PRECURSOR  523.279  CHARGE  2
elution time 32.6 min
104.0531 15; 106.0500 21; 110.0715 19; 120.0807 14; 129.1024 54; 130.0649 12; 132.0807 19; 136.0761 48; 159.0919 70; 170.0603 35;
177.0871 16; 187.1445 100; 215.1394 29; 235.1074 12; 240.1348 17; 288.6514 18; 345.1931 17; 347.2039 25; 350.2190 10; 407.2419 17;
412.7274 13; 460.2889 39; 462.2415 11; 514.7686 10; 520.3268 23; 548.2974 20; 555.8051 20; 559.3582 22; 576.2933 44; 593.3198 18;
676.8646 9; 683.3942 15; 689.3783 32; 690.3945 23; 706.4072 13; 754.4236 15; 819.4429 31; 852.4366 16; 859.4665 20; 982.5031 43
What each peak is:
y1	106.0500
y2	177.0871
y8	859.4665
b5	593.3198
b6	706.4072
precursor-NH3++	514.7686
int LVH	350.2190
int GLVH	407.2419
imm H	110.0715
imm Y	136.0761
imm W	159.0919
First choice: WGLVHIYAS
Reliability: fairly confident
Modifications: none | Formula: C51H72N12O12 | Protein's organism: Methanococcus maripaludis | Observed mass: 1044.543 Da | Order not fixed by the main ion series: G2-H5

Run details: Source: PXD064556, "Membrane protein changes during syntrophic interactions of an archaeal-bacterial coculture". Species in the dataset: Nitratidesulfovibrio vulgaris str. Hildenborough and Methanococcus maripaludis S2. The study examines how membrane proteins change when the methanogenic archaeon Methanococcus maripaludis grows in syntrophic coculture with the bacterium Desulfovibrio vulgaris. Monocultures of each partner and cocultures were grown anaerobically in CCMA medium to stationary phase, in 5 biological replicates each, and analysed by label-free proteomics. Experimental condition: treatment: monoculture; material: whole cells; medium: CCMA medium, anaerobic, 37 °C; time: stationary phase. Proteolytic enzyme: trypsin. Run on Orbitrap Exploris 480, fragmented with HCD.